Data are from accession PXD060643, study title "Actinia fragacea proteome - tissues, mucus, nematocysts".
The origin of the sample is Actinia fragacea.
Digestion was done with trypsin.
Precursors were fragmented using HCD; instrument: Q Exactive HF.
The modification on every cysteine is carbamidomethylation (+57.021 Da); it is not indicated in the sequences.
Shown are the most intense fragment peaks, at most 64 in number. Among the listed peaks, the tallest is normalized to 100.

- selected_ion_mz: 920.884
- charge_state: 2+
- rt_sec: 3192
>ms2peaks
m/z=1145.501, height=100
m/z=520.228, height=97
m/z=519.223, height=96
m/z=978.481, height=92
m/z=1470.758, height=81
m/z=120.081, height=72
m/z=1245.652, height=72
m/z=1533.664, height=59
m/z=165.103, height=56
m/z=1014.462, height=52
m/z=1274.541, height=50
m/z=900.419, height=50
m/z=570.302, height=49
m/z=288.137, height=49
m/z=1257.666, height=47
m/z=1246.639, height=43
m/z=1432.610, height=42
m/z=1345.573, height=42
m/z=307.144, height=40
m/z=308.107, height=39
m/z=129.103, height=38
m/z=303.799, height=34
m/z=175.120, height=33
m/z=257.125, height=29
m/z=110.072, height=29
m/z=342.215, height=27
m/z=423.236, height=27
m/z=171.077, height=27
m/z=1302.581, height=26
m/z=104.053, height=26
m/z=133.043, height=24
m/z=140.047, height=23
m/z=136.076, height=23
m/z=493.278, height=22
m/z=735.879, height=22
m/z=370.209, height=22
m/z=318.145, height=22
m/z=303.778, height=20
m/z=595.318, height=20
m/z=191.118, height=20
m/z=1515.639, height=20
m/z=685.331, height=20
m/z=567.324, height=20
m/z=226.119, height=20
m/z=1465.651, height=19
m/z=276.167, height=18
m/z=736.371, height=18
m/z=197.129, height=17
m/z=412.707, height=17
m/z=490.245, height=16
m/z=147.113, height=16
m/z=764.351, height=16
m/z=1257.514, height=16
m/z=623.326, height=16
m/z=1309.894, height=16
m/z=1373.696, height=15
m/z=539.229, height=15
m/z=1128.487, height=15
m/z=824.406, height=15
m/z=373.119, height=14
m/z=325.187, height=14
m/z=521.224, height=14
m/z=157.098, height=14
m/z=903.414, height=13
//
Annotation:
y(1) +R: 175.12
y(2) +T: 276.17
y(3) +F: 423.24
y(4) +F: 570.30
y(5) +D: 685.33
y(7) +SQ: 900.42
y(8) +N: 1014.46
y(9) +M: 1145.50
y(10) +E: 1274.54
y(11) +A: 1345.57
y(12) +S: 1432.61
y(13) +T: 1533.66
b(2) +FC: 308.11
y(9)-NH3: 1128.49
y(10)-NH3: 1257.51
y(13)-H2O: 1515.64
M immonium: 104.05
F immonium: 120.08
C(cam) immonium: 133.04
Shortlist: {"FCTSAEMNSQDFFTR": 0.99}
Modified residues: only the fixed ones
Elemental formula: C78H113N21O27S2
Share of listed intensity explained: 35%
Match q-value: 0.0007
Neutral mass: 1839.753 Da
Residues the ladder does not order: F1-C2, S9-Q10